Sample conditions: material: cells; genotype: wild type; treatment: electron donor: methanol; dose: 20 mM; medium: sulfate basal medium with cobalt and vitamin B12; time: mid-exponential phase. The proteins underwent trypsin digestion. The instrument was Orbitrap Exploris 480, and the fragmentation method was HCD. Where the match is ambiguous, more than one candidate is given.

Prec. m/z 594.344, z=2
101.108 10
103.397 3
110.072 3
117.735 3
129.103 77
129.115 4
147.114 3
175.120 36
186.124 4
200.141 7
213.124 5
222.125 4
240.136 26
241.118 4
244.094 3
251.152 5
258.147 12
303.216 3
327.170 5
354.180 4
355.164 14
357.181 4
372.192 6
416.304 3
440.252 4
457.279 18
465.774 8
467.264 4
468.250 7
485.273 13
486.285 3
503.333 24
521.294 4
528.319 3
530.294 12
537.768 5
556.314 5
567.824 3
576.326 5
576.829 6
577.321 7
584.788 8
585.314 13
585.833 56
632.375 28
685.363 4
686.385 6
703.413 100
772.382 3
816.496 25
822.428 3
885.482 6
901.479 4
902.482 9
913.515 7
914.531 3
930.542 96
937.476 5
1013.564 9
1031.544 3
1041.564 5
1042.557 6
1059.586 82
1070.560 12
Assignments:
703.413 y6
930.542 y8
1059.586 y9
585.833 p-NH3²⁺
175.120 y1
632.375 y5
240.136 b2-H2O
816.496 y7
503.333 y4
457.279 a4
355.164 b3-NH3
485.273 b4
530.294 y9²⁺
258.147 b2
101.108 a1
1013.564 b9
465.774 y8²⁺
913.515 y8-NH3
468.250 b4-NH3
372.192 b3
1042.557 y9-NH3
686.385 y6-NH3
885.482 b8
1041.564 y9-H2O
556.314 b5
521.294 y9-H2O²⁺
685.363 b6
129.115 R immonium
241.118 b2-NH3
354.180 b3-H2O
357.181 int. ENI
467.264 b4-H2O
528.319 a5
303.216 y2
772.382 b7
244.094 int. EN
416.304 y3
Peptide call: KENIAESLKR
Chance of being right: 0.99
PTMs: none
Chemical formula: C50H90N16O17
Bonds covered: 9 of 9
Measured neutral mass: 1186.673 Da
Order taken from the database: none